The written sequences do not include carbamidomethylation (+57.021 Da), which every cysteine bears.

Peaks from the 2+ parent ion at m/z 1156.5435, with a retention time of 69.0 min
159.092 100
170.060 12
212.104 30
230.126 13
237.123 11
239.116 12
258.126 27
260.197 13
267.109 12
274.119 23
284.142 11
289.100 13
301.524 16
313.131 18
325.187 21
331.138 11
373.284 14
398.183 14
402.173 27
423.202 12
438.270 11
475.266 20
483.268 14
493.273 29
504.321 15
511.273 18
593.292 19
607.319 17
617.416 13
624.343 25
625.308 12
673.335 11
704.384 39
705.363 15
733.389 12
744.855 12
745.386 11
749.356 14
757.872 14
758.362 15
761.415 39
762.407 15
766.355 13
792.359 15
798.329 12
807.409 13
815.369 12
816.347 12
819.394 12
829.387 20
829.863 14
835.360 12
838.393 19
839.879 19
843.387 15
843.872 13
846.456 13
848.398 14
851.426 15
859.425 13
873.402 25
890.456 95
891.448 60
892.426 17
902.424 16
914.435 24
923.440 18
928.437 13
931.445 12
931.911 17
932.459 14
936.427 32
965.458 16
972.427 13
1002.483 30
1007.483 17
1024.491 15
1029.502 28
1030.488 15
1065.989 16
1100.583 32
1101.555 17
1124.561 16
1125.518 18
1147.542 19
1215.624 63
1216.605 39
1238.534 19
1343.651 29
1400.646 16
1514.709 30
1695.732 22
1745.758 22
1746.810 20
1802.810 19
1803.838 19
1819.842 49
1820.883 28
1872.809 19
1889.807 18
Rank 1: WPNLIHEPLDQGNCAGSWAF
How sure: 99%
Modifications: only the fixed ones | Chemical formula: C105H146N28O30S | Explained intensity: 37% | Bonds covered: 14 of 19 | From protein: Tubulointerstitial nephritis antigen-like (TINAGL1, Q9GZM7) | Organism: Homo sapiens | Observed mass: 2311.072 Da | Order not fixed by the main ion series: W1-P2, P8-L9, G12-N13, C14-A15, A19-F20
Fragment matches: {"159.092": "immonium W", "237.123": "y2", "284.142": "b2", "313.131": "GSW-H2O internal", "325.187": "PNL internal", "331.138": "GSW internal", "398.183": "b3", "423.202": "y3", "438.270": "PNLI internal", "483.268": "a4", "493.273": "LIHE internal", "511.273": "b4", "607.319": "b5-NH3", "624.343": "b5", "749.356": "b13-NH3^2", "757.872": "b13^2", "761.415": "b6", "798.329": "y7", "829.387": "b14-NH3^2", "873.402": "b15^2", "890.456": "b7", "936.427": "b17-H2O^2", "1100.583": "b9", "1147.542": "precursor-H2O^2", "1215.624": "b10", "1343.651": "b11", "1514.709": "b13", "1802.810": "b16", "1872.809": "b17-NH3"}

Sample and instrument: The sample derives from Homo sapiens. Protease used: trypsin. Setup: Q Exactive HF, HCD.